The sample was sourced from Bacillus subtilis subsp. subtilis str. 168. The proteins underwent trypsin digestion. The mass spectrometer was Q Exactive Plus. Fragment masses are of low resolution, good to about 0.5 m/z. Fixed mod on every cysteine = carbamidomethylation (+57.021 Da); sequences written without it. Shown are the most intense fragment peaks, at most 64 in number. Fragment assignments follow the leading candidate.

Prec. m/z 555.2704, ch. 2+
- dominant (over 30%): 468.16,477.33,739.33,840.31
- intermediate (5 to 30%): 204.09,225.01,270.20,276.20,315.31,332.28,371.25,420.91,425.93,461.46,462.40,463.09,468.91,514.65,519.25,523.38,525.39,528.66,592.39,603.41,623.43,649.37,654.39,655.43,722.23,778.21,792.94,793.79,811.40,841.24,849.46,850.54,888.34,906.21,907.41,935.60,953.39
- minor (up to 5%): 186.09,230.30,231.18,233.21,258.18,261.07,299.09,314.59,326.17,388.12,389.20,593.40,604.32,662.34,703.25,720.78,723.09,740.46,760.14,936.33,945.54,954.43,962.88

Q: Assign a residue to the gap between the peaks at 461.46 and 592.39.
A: Taking the difference yields 130.93, in agreement with methionine (M), residue mass 131.04.

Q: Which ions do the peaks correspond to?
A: {"204.09": "y2", "332.28": "y3", "461.46": "y4", "592.39": "y5", "739.33": "y6", "840.31": "y7", "420.91": "y7++", "953.39": "y8", "477.33": "y8++", "270.20": "b3", "371.25": "b4", "649.37": "b6", "778.21": "b7", "906.21": "b8", "186.09": "y2-H2O", "722.23": "y6-NH3", "468.16": "y8-H2O++", "888.34": "b8-H2O", "945.54": "b9-H2O", "593.40": "y5 13C", "723.09": "y6-NH3 13C", "740.46": "y6 13C", "841.24": "y7 13C", "907.41": "b8 13C", "954.43": "y8 13C"}

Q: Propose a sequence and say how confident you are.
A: GVLTM[Oxidation]MEQGK, very strong, 98%